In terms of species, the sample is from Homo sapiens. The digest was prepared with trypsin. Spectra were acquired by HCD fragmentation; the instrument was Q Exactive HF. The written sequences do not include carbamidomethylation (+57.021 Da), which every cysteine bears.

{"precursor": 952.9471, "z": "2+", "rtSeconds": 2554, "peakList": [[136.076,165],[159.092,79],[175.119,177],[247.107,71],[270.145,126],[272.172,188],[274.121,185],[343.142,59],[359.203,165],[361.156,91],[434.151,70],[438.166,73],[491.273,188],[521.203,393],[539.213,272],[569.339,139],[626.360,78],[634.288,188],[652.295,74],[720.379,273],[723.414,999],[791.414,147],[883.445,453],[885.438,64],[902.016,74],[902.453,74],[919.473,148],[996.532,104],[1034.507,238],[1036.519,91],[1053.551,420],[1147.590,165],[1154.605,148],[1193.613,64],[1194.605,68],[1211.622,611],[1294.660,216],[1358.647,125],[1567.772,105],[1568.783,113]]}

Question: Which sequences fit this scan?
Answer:
#1 ICSWM[Oxidation]GTGLCPGPLSPR, probability 0.99

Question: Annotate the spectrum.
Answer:
y7 723.414
y12 1211.622
y8 883.445
y10 1053.551
y13-CH4SO 1294.660
y2 272.172
b2 274.121
y1 175.119
y3 359.203
y11 1154.605
y5 569.339
y13 1358.647
y15-CH4SO 13C 1568.783
y15-CH4SO 1567.772
y9 996.532
y10-NH3 1036.519
b3 361.156
immonium W 159.092
y6 626.360
CSW internal 434.151
y12-NH3 1194.605
y12-H2O 1193.613
b3-H2O 343.142

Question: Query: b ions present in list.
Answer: b2 and b3.

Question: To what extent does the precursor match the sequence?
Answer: The calculated m/z is 952.9444, so the error is +2.8 ppm.

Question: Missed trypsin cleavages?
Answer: There are none.

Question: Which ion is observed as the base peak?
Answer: The annotation at m/z 723.414 is y7, which stands for the last 7 residues (PGPLSPR), charge 1+.